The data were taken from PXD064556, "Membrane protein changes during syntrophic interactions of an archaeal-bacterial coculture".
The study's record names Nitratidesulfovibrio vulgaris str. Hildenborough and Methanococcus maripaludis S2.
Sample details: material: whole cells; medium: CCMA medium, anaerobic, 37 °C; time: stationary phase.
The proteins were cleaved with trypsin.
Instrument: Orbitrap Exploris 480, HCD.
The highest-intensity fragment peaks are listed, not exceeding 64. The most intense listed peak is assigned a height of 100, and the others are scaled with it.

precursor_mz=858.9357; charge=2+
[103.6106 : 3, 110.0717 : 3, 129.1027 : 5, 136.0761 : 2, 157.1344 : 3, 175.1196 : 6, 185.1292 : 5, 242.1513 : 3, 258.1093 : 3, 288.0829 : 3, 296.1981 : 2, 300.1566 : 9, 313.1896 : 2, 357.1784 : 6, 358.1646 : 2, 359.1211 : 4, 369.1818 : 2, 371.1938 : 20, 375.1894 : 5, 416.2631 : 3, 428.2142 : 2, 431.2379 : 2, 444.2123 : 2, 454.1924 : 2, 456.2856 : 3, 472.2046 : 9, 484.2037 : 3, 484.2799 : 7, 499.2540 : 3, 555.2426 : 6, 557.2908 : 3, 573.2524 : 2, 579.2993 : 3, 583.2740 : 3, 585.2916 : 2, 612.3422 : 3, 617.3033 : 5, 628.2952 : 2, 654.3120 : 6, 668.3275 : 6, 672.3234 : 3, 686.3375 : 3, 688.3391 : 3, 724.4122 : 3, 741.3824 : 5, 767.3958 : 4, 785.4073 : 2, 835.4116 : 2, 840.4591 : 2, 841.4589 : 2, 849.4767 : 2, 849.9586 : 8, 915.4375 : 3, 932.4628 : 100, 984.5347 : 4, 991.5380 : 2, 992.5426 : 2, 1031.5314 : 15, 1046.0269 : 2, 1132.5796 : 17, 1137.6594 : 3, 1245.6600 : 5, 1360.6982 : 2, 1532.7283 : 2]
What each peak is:
* 157.1344 = a2
* 175.1196 = y1
* 185.1292 = b2
* 258.1093 = internal EQ
* 288.0829 = internal DGD
* 300.1566 = b3
* 357.1784 = b4
* 359.1211 = internal ADGD
* 431.2379 = y3
* 444.2123 = a5
* 454.1924 = b5-H2O
* 472.2046 = b5
* 585.2916 = b6
* 617.3033 = y5
* 668.3275 = b7-H2O
* 686.3375 = b7
* 688.3391 = y6
* 767.3958 = b8-H2O
* 785.4073 = b8
* 835.4116 = y7
* 915.4375 = y8-NH3
* 932.4628 = y8
* 1031.5314 = y9
* 1132.5796 = y10
* 1245.6600 = y11
* 1360.6982 = y12
* 1532.7283 = y14
Candidate: IADGDLTVPFAGEQQR (99%)
Mods: none
Share of listed intensity explained: 63%
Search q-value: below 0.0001
Observed mass: 1715.857 Da